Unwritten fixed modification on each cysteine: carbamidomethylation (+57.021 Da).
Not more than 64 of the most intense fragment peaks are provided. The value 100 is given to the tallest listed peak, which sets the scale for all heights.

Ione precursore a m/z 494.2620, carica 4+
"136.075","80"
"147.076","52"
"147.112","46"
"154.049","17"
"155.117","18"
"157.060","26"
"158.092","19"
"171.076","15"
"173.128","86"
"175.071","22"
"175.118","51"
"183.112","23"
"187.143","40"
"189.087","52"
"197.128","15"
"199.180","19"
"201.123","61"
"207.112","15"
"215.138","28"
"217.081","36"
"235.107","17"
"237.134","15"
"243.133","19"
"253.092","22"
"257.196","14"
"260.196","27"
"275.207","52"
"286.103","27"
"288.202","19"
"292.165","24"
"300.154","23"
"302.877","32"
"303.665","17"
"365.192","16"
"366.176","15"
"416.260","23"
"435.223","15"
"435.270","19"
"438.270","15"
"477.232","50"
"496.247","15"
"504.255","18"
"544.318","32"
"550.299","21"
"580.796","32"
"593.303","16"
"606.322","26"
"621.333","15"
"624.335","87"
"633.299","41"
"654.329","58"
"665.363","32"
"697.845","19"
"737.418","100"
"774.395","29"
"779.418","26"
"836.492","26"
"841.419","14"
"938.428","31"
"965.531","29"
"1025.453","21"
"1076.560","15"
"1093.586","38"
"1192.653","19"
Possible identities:
* LSSELNHVQEVLEGYKK at M+1 (confidence 45%)
* LSSELN(+0.98)HVQEVLEGYKK (confidence 45%)
Either deamidation, or the instrument picked a heavier isotope.
Measured neutral mass: 1973.019 Da (M+1 peak)
Peak annotations, assuming the first: y6 at 737.418 | y5 at 624.335 | a2 at 173.128 | Y immonium at 136.075 | b2 at 201.123 | SE-CO internal at 189.087 | y2 at 275.207 | SS-CO internal at 147.076 | y1 at 147.112 | y9 at 1093.586 | SE internal at 217.081 | y11 2+ at 665.363 | y8 at 965.531 | EL-CO internal at 215.138 | y5-H2O at 606.322 | y7 at 836.492 | SS-H2O internal at 157.060 | YK internal at 292.165 | LEG internal at 300.154 | b2-H2O at 183.112 | SS internal at 175.071 | y10 at 1192.653 | EL internal at 243.133 | y5-H2O 2+ at 303.665 | LNH internal at 365.192 | y3 at 438.270 | HV internal at 237.134 | y9-NH3 at 1076.560 | b9-NH3 2+ at 496.247 | y2-H2O at 257.196

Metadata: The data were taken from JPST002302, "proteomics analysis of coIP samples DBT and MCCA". The sample was sourced from Mus musculus. Protein cleavage by trypsin. Run on Q Exactive, fragmented with HCD.